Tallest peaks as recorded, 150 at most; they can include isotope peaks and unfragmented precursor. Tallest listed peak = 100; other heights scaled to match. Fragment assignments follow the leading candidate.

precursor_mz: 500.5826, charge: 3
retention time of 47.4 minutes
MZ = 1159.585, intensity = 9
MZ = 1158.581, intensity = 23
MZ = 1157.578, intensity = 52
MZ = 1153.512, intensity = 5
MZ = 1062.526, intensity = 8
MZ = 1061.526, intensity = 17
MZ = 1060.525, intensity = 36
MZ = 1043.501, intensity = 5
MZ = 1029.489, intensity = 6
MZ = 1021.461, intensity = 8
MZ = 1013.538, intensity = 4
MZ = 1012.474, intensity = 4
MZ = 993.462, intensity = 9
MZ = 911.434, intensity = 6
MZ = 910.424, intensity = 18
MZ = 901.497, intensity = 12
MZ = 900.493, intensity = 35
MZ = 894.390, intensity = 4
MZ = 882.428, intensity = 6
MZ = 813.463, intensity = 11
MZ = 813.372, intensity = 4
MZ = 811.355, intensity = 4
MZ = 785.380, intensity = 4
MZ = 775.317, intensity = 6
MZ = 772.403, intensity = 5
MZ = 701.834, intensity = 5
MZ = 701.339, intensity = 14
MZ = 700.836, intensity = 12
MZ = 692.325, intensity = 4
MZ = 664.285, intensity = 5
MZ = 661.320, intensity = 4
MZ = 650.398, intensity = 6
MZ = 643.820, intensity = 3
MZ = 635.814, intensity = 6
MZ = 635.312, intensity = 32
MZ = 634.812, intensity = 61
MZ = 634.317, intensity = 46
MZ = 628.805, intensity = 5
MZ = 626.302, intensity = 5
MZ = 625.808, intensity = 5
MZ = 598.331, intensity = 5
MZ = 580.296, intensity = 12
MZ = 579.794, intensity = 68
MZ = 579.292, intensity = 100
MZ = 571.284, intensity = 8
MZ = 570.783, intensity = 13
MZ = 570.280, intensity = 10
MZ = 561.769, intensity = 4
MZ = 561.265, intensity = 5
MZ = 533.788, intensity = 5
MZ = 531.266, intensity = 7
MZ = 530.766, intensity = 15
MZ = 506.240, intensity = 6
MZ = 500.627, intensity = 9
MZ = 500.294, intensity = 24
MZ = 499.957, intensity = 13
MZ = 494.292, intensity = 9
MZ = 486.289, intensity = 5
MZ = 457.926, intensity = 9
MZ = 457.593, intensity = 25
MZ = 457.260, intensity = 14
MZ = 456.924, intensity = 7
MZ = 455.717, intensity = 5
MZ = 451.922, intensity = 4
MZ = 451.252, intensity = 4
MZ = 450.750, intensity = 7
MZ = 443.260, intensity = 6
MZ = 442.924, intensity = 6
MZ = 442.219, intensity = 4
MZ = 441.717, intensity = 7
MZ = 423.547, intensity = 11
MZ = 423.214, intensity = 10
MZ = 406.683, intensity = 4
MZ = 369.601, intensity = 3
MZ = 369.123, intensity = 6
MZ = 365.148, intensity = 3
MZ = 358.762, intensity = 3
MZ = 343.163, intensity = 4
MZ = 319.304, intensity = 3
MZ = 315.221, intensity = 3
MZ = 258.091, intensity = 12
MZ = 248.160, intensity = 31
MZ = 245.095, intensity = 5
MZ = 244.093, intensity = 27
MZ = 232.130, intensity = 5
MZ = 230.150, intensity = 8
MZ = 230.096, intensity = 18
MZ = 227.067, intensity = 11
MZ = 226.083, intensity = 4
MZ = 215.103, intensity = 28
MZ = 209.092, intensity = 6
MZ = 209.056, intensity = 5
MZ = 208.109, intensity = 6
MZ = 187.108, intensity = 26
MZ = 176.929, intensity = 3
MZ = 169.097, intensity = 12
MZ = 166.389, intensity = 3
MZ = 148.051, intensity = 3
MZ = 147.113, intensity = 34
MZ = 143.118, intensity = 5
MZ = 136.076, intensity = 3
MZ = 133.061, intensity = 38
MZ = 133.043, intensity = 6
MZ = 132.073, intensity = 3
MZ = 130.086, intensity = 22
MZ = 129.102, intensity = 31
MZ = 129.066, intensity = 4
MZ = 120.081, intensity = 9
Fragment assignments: 147.113 = y1; 248.160 = y2; 650.398 = y5; 813.463 = y6; 900.493 = y7; 450.750 = y7++; 1060.525 = y8; 530.766 = y8++; 1157.578 = y9; 579.292 = y9++; 700.836 = y11++; 215.103 = b2; 343.163 = b3; 1153.512 = b9; 129.102 = y1-H2O; 130.086 = y1-NH3; 230.150 = y2-H2O; 1043.501 = y8-NH3; 570.783 = y9-NH3++; 634.317 = y10-H2O++; 634.812 = y10-NH3++; 692.325 = y11-NH3++; 187.108 = a2; 230.096 = PC(+57.02)-CO internal; 244.093 = DQ internal; 258.091 = PC(+57.02) internal; 664.285 = PC(+57.02)SYR internal; 811.355 = PC(+57.02)SYRF internal; 120.081 = imm. F; 133.043 = imm. C(cam); 136.076 = imm. Y; 245.095 = DQ internal iso1; 451.252 = y7++ iso1; 531.266 = y8++ iso1; 571.284 = y9-NH3++ iso1; 579.794 = y9++ iso1; 580.296 = y9++ iso2; 635.312 = y10-NH3++ iso1; 635.814 = y10-NH3++ iso2; 701.339 = y11++ iso1; 701.834 = y11++ iso2; 901.497 = y7 iso1; 1061.526 = y8 iso1; 1062.526 = y8 iso2; 1158.581 = y9 iso1; 1159.585 = y9 iso2
What it could be:
1) VDQPC(+57.02)SYRFVTK, 99%
Mods: carbamidomethylation on C5
Protein match: Zinc finger MYM-type protein 3 isoform X1 (LOC113499467, A0A7E5W553)
Protein's organism: Trichoplusia ni
Order not fixed by the main ion series: R8-F9

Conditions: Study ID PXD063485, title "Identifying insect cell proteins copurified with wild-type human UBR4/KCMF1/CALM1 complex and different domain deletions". Material from Trichoplusia ni was analysed. The sample: strain: High Five cells; material: purified recombinant human UBR4/KCMF1/CALM1 complex with copurified insect proteins; extract: HisTrap affinity and size-exclusion purification. The digestion used trypsin. Instrument: Orbitrap Exploris 480, HCD.